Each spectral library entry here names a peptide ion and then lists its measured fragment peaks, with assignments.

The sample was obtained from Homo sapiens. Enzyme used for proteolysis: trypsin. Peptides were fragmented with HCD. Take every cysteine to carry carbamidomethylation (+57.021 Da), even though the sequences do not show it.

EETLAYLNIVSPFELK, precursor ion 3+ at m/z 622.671
101.07: 11
102.06: 13 = a1
104.05: 6
120.08: 100 = Imm-F
129.10: 33 = y1-H2O
136.08: 45 = Imm-Y
147.11: 20 = y1
157.13: 6 = int. LA-CO
169.13: 7
175.12: 8
183.11: 6
183.15: 6
185.09: 6 = int. SP
185.13: 9 = int. LA
187.14: 7 = int. TL-CO
200.14: 8 = int. LN-CO
201.08: 6
201.12: 24
203.09: 10
207.11: 7 = int. AY-CO
213.09: 7
215.14: 9 = int. TL
228.13: 13 = int. LN
229.12: 7
231.10: 8 = a2
235.11: 12 = int. AY
245.13: 7 = int. PF
260.20: 10 = y2
267.15: 6
278.80: 6
317.18: 6 = y5^2
317.69: 9
342.13: 9 = b3-H2O
360.14: 9 = b3
374.17: 11 = int. PFE
390.20: 6 = int. FEL
391.20: 12 = int. YLN
397.20: 6
403.21: 11
437.20: 7
440.12: 6
455.21: 11 = b4-H2O
461.20: 26 = int. SPFE
526.25: 30 = b5-H2O
536.31: 6 = y4
574.29: 11
632.31: 7
633.36: 53 = y5
673.35: 8
689.31: 10 = b6-H2O
707.33: 21 = b6
720.39: 88 = y6
805.42: 75
812.41: 8
819.46: 73 = y7
820.45: 30
823.45: 7
931.52: 8
978.08: 8
1046.58: 21 = y9
1047.56: 11
1163.29: 7
1399.10: 7
1409.38: 7
Probability correct: 98%

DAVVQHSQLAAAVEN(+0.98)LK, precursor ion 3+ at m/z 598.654
110.07: 12 = Imm-H
115.09: 6 = int. AA-CO
129.10: 25 = y1-H2O
130.09: 12 = y1-NH3
141.07: 9
143.08: 7 = int. AA
143.12: 10 = int. AV-CO
147.11: 21 = y1
159.08: 61 = a2
171.11: 5 = int. AV
171.15: 5
187.07: 79 = b2
201.12: 7 = int. VE-CO
225.10: 8 = int. HS
229.12: 6 = int. VE
241.12: 11
242.19: 11 = y2-H2O
249.10: 7
258.15: 6 = a3
260.20: 100 = y2
286.14: 30 = b3
335.15: 5 = int. QHS-H2O
353.16: 9 = int. QHS
365.19: 9 = int. VQH
375.23: 32 = y3
379.22: 9
464.19: 7
469.26: 6
486.26: 5 = y4-H2O
492.30: 11
504.27: 17 = y4
557.26: 6
562.28: 6
577.28: 5
580.29: 13
603.34: 20 = y5
632.34: 7 = y12-H2O^2
641.35: 10 = y12^2
650.33: 6 = b6
674.38: 24 = y6
679.35: 11
693.37: 11
696.38: 7 = y13-H2O^2
696.86: 5 = y13-NH3^2
719.35: 5 = b7-H2O
737.37: 6 = b7
740.37: 17
745.41: 30 = y7
754.91: 7 = y14^2
757.44: 8
764.42: 7
792.44: 5
816.45: 20 = y8
835.44: 6
847.41: 10 = b8-H2O
865.42: 22 = b8
878.44: 8
879.44: 9
886.53: 12
929.54: 7 = y9
978.51: 9 = b9
1022.50: 6
1040.57: 5 = y10-NH3
1144.63: 8 = y11
Probability correct: 99%